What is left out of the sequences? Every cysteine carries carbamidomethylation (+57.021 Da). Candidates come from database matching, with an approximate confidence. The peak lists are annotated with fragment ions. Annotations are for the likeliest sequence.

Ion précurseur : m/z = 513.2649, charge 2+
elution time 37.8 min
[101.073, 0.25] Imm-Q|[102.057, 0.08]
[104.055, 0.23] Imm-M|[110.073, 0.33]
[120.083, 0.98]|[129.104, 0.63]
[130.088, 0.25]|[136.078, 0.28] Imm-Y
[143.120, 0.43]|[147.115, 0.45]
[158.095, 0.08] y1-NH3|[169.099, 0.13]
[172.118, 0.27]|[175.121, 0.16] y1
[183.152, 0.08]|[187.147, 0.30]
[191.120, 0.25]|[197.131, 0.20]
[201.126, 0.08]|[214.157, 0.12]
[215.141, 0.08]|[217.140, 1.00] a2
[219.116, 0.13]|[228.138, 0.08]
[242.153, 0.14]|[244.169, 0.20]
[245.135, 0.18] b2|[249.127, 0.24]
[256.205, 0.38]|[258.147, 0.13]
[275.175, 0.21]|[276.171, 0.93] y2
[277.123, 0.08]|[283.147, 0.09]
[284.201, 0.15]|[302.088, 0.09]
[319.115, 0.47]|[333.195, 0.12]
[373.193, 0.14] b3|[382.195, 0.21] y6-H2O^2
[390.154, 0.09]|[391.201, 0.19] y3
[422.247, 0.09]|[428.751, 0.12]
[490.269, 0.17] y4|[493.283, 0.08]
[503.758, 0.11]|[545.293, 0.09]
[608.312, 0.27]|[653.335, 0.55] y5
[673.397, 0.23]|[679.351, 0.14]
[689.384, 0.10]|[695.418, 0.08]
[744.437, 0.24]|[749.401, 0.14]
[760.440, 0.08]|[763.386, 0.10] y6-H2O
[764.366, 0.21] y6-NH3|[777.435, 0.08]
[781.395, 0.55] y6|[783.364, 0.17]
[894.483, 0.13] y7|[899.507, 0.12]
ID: MLQYVDTR (99%)
Modified residues: none
Formula: C44H72N12O14S
Precursor mass error: +13.7 ppm
Intensity explained: 36%
Cleavages seen: 7 of 7
Organism: Carnobacterium maltaromaticum
Residues whose order the peaks leave open: none

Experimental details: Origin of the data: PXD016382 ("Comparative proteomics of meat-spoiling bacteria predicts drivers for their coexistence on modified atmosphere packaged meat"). Sample details: material: bacterial cells; medium: meat simulation medium; time: exponential growth phase. Proteolysis: trypsin. The fragmentation method was HCD, and the measurements were made on Q Exactive HF-X.